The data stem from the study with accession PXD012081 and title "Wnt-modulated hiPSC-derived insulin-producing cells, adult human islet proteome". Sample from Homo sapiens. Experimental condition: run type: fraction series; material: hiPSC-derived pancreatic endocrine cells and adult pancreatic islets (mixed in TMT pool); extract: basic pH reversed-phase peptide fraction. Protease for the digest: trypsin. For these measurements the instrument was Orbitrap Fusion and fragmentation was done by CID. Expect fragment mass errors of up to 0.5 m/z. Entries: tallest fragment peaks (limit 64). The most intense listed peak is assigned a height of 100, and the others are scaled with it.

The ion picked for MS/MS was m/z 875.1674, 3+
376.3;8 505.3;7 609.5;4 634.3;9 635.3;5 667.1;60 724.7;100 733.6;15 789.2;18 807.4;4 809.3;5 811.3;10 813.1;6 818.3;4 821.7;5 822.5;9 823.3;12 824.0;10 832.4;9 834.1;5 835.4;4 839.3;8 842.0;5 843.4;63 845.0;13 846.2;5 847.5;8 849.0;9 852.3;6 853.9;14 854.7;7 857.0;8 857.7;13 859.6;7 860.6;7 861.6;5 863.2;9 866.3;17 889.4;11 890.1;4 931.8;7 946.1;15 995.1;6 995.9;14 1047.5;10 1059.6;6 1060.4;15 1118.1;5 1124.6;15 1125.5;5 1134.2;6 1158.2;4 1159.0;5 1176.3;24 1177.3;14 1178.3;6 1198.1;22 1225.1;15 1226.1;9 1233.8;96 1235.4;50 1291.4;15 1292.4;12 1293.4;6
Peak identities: 376.3 (y1 +K(tmt)), 505.3 (y2 +E), 634.3 (y3 +E), 1047.5 (y7), 1291.4 (y9 +DE), 609.5 (b4^2), 667.1 (b5^2 +D), 724.7 (b6^2 +D), 789.2 (b7^2 +E), 889.4 (b9^2 +SN), 946.1 (b10^2 +L), 995.9 (b11^2 +V), 1060.4 (b12^2 +E), 1124.6 (b13^2 +E), 843.4 (b3-NH3), 832.4 (b8^2 or a3), 635.3 (y3+i), 1292.4 (y9+i)
What it could be:
1. (tmt)-C(cam)LK(tmt)K(tmt)DDESNLVEEK(tmt) (almost certain, 99%)
Theoretical neutral mass: 2622.4710 Da
Error: +3.6 ppm
Intensity explained: 43%
Taxon: Homo sapiens
Residues whose order the peaks leave open: C1-K4, S8-N9